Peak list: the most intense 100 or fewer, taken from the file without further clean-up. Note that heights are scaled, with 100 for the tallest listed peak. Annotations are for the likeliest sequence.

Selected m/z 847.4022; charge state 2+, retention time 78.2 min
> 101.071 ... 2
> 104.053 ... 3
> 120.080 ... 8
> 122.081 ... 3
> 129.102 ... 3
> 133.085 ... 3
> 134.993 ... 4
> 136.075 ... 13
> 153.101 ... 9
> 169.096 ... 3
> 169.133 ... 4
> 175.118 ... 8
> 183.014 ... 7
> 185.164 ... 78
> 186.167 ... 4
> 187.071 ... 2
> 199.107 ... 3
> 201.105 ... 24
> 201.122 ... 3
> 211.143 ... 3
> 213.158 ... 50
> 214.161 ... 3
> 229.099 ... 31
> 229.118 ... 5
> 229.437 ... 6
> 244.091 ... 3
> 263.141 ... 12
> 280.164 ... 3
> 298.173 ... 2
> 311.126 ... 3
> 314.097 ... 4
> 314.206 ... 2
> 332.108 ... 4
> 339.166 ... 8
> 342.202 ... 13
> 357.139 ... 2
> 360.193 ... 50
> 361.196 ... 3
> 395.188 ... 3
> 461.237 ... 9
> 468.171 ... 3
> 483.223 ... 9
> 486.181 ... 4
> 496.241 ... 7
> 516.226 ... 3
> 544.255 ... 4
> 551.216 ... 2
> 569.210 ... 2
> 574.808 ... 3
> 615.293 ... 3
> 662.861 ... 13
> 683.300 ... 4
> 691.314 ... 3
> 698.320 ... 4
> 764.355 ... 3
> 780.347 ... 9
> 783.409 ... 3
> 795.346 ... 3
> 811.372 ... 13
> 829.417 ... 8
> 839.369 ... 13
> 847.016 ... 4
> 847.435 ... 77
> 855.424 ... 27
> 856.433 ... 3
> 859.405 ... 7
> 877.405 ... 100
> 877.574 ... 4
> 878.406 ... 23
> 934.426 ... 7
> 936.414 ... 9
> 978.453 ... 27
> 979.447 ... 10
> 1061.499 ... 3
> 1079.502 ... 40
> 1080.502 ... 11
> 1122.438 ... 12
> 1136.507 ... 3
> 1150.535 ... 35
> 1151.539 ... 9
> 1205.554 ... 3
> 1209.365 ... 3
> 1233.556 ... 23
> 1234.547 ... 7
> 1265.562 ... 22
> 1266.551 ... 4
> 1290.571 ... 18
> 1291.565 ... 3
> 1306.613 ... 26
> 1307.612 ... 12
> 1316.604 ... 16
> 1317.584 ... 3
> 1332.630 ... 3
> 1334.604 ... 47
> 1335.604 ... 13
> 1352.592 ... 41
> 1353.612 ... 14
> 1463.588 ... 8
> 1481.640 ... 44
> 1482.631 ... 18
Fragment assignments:
- 263.141: y2 +ML
- 360.193: y3 +P
- 461.237: y4 +T
- 683.300: y6 +AE(+21.98)
- 780.347: y7 +P
- 877.405: y8 +P
- 978.453: y9 +T
- 1079.502: y10 +T
- 1150.535: y11 +A
- 1265.562: y12 +D
- 1352.592: y13 +S
- 1481.640: y14 +E
- 213.158: b2 +IV
- 342.202: b3 +E
- 544.255: b5 +SD
- 615.293: b6 +A
- 1233.556: b12
- 1334.604: b13 +T
- 859.405: y8-H2O
- 1061.499: y10-H2O
- 1316.604: b13-H2O
- 185.164: a2
- 314.206: a3
- 1205.554: a12
- 1306.613: a13
- 169.096: PA internal
- 187.071: DA internal
- 199.107: TP internal
- 201.105: PM-CO internal
- 201.122: VE-CO internal
- 229.099: PM internal
- 229.118: VE internal
- 314.097: ESD-H2O internal
- 332.108: ESD internal
- 104.053: imm(M)
- 186.167: a2 iso1
- 214.161: b2 iso1
- 361.196: y3 iso1
- 878.406: y8 iso1
- 1080.502: y10 iso1
- 1151.539: y11 iso1
- 1307.612: a13 iso1
- 1335.604: b13 iso1
- 1482.631: y14 iso1
Peptide: IVESDATTPPAETPML plus a sodium ion in place of a proton (+21.982 Da), site not determined - 0.90
Source protein: Uncharacterized protein (VC_0165, Q9KVI1)
Protein positions: 353-368

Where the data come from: Organism of origin: Vibrio cholerae O1 biovar El Tor str. N16961. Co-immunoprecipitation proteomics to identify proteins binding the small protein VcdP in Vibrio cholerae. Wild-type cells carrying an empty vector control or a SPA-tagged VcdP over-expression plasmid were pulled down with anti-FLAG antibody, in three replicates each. Sample details: material: cell lysate immunoprecipitate; genotype: wild type with empty vector control; treatment: anti-FLAG pull-down; medium: LB; time: mid-log phase. Peptides were produced with trypsin as the protease. Note that the data were acquired on Q Exactive Plus with HCD fragmentation.